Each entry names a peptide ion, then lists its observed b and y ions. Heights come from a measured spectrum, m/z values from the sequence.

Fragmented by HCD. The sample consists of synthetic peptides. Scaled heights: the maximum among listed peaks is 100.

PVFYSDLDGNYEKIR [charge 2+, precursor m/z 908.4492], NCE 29
	175.12(20) <y1>
	197.13(71) <b2>
	288.20(9) <y2>
	344.20(78) <b3>
	416.30(11) <y3>
	507.26(10) <b4>
	545.34(8) <y4>
	554.29(6) <y9^2>
	594.29(8) <b5>
	709.32(11) <b6>
	736.85(8) <y12^2>
	810.39(100) <y13^2>
	859.92(18) <y14^2>
	879.47(66) <y7>
	937.43(27) <b8>
	994.50(70) <y8>
	1107.58(35) <y9>
	1222.61(33) <y10>
	1309.64(70) <y11>
	1472.70(45) <y12>
	1619.77(19) <y13>

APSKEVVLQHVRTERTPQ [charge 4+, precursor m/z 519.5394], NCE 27
	147.08(15) <y1>
	169.10(15) <b2>
	244.13(45) <y2>
	356.21(12) <b7^2>
	375.20(10) <y9^3>
	384.22(2) <b4>
	412.75(5) <b8^2>
	417.89(5) <y10^3>
	444.24(8) <y7^2>
	455.58(25) <y11^3>
	476.78(5) <b9^2>
	488.61(10) <y12^3>
	493.77(22) <y8^2>
	501.28(5) <y4>
	521.63(5) <y13^3>
	545.31(5) <b10^2>
	562.30(80) <y9^2>
	564.64(5) <y14^3>
	607.34(15) <y15^3>
	612.34(30) <b6>
	626.33(100) <y10^2>
	636.35(77) <y16^3>
	668.70(70) <y17^3>
	682.87(92) <y11^2>
	711.40(25) <b7>
	732.41(22) <y12^2>
	781.94(10) <y13^2>
	824.49(5) <b8>
	846.46(18) <y14^2>

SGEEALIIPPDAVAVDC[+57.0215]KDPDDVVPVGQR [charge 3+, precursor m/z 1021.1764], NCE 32
	145.06(2) <b2>
	175.12(5) <y1>
	274.10(10) <b3>
	360.20(3) <y3>
	403.15(8) <b4>
	474.18(19) <b5>
	556.32(26) <y5>
	587.27(34) <b6>
	700.35(22) <b7>
	754.46(12) <y7>
	813.44(3) <b8>
	869.48(9) <y8>
	885.43(2) <y16^2>
	970.48(4) <y18^2>
	1027.99(2) <y19^2>
	1076.52(8) <y20^2>
	1081.56(38) <y10>
	1125.05(100) <y21^2>
	1181.59(16) <y22^2>
	1196.59(6) <y11>
	1238.13(3) <y23^2>
	1294.67(2) <y24^2>
	1324.69(2) <y12>
	1484.72(8) <y13>
	1599.74(6) <y14>
	1698.81(3) <y15>
	1769.85(3) <y16>

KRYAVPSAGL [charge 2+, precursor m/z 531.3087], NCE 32
	132.10(29) <y1>
	189.12(48) <y2>
	260.16(11) <y3>
	285.20(3) <b2>
	309.69(5) <b5^2>
	347.19(5) <y4>
	358.22(8) <b6^2>
	401.73(14) <b7^2>
	437.25(24) <b8^2>
	444.25(50) <y5>
	448.27(2) <b3>
	465.76(18) <b9^2>
	519.30(11) <b4>
	543.31(2) <y6>
	618.37(100) <b5>
	715.42(5) <b6>
	802.46(20) <b7>
	873.49(33) <b8>
	930.52(28) <b9>
	933.52(1) <y9>

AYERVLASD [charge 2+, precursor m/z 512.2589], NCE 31
	134.04(39) <y1>
	221.08(94) <y2>
	235.11(12) <b2>
	292.11(14) <y3>
	310.16(2) <b5^2>
	364.15(1) <b3>
	366.71(6) <b6^2>
	402.22(3) <b7^2>
	405.20(2) <y4>
	445.74(2) <b8^2>
	520.25(12) <b4>
	619.32(23) <b5>
	660.37(9) <y6>
	732.40(72) <b6>
	789.41(47) <y7>
	803.44(100) <b7>
	890.47(21) <b8>
	952.47(6) <y8>

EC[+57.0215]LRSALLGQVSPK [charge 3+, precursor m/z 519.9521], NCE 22
	244.17(7) <y2>
	308.18(7) <y6^2>
	331.20(7) <y3>
	359.17(7) <b6^2>
	364.72(26) <y7^2>
	415.71(19) <b7^2>
	421.26(7) <y8^2>
	430.27(11) <y4>
	472.26(11) <b8^2>
	558.32(11) <y5>
	578.35(4) <y11^2>
	615.35(100) <y6>
	634.89(15) <y12^2>
	714.90(7) <y13^2>
	717.33(7) <b6>
	728.43(41) <y7>
	830.42(19) <b7>
	841.51(7) <y8>

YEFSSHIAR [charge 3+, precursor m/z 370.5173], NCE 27
	175.12(22) <y1>
	246.16(44) <y2>
	248.65(55) <y4^2>
	292.17(48) <y5^2>
	293.11(24) <b2>
	335.69(82) <y6^2>
	359.24(69) <y3>
	409.22(100) <y7^2>
	473.74(19) <y8^2>
	496.30(47) <y4>
	583.33(55) <y5>
	670.36(74) <y6>
	817.43(3) <y7>

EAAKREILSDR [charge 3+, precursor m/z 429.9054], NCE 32
	175.12(58) <y1>
	201.09(5) <b2>
	245.63(1) <y4^2>
	290.15(6) <y2>
	377.18(71) <y3>
	444.75(28) <y7^2>
	490.26(69) <y4>
	499.79(4) <b9^2>
	508.80(40) <y8^2>
	544.31(100) <y9^2>
	556.32(2) <b5>
	557.30(1) <b10^2>
	579.83(44) <y10^2>
	603.35(14) <y5>
	685.36(1) <b6>
	732.39(9) <y6>

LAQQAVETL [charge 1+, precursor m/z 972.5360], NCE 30
	185.13(14) <b2>
	233.15(7) <y2>
	313.19(69) <b3>
	441.25(38) <b4>
	512.28(100) <b5>
	611.35(42) <b6>
	660.36(4) <y6>
	740.39(12) <b7>
	788.41(4) <y7>
	841.44(10) <b8>

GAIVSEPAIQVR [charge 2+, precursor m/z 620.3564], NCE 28
	175.12(3) <y1>
	242.15(48) <b3>
	274.19(2) <y2>
	341.22(11) <b4>
	342.21(7) <y6^2>
	402.25(6) <y3>
	428.25(4) <b5>
	499.79(2) <y9^2>
	515.33(2) <y4>
	557.29(4) <b6>
	586.37(2) <y5>
	683.42(100) <y6>
	812.46(20) <y7>
	899.49(82) <y8>
	998.56(28) <y9>

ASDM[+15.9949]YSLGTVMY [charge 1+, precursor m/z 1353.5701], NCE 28
	274.10(14) <b3>
	421.14(55) <b4>
	584.20(75) <b5>
	671.23(76) <b6>
	683.34(29) <y6>
	770.38(20) <y7>
	784.32(100) <b7>
	841.34(43) <b8>
	942.39(61) <b9>
	1041.46(45) <b10>
	1172.50(24) <b11>

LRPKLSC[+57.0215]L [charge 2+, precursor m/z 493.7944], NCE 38
	132.10(48) <y1>
	248.17(6) <b4^2>
	270.19(100) <b2>
	292.13(75) <y2>
	304.72(19) <b5^2>
	348.23(35) <b6^2>
	379.16(12) <y3>
	428.25(19) <b7^2>
	437.25(58) <y7^2>
	495.34(85) <b4>
	608.42(58) <b5>
	620.34(6) <y5>
	695.46(42) <b6>
	717.40(31) <y6>
	855.49(17) <b7>
	873.50(33) <y7>

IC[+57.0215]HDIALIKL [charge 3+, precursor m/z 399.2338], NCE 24
	132.10(11) <y1>
	206.09(1) <b3^2>
	243.69(11) <y4^2>
	260.20(54) <y2>
	263.61(28) <b4^2>
	274.12(2) <b2>
	279.20(5) <y5^2>
	320.15(16) <b5^2>
	335.75(1) <y6^2>
	355.67(9) <b6^2>
	373.28(39) <y3>
	411.18(7) <b3>
	412.21(2) <b7^2>
	461.79(7) <y8^2>
	486.36(49) <y4>
	526.21(89) <b4>
	532.80(9) <b9^2>
	541.80(100) <y9^2>
	557.40(59) <y5>
	639.29(29) <b5>
	670.49(4) <y6>
	710.33(48) <b6>
	785.51(4) <y7>
	823.41(31) <b7>
	936.50(4) <b8>